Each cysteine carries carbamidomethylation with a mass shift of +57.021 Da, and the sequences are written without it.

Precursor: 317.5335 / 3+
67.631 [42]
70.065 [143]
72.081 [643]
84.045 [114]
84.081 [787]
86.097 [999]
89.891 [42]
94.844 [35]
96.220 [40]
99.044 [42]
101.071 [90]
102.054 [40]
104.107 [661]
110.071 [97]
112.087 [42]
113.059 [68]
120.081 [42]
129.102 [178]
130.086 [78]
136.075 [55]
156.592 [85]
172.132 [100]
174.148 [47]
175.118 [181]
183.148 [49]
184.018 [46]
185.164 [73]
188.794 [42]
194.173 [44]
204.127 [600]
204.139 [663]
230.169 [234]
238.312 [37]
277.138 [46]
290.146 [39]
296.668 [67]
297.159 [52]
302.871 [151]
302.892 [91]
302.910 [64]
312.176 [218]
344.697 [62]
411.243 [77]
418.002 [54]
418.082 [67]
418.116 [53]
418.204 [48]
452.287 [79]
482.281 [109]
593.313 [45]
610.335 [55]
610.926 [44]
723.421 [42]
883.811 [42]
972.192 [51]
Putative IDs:
1) KVLQAVHR (near certain)
Formula: C42H75N15O10
Calculated mass: 949.5821 Da
Error: -3.6 ppm
Protein match: Reticulon-2 (Rtn2, O70622)
Protein's organism: Mus musculus
Order not fixed by the main ion series: K1-V2
Fragment assignments: imm V = 72.081, imm Q-NH3 = 84.045, imm K-NH3 = 84.081, imm L/I = 86.097, imm Q = 101.071, imm H = 110.071, imm R-NH3 = 112.087, y2^2 = 156.592, y1 = 175.118, y5-NH3^2 = 297.159, y2 = 312.176, y3 = 411.243, b4-NH3 = 452.287, y4 = 482.281, y5-NH3 = 593.313, y5 = 610.335, y6 = 723.421

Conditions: This one is from Mus musculus. Experimental condition: genotype: wild type; treatment: anti-DBT antibody pull-down. Digested with trypsin. Spectra were acquired by HCD fragmentation; the instrument was Q Exactive.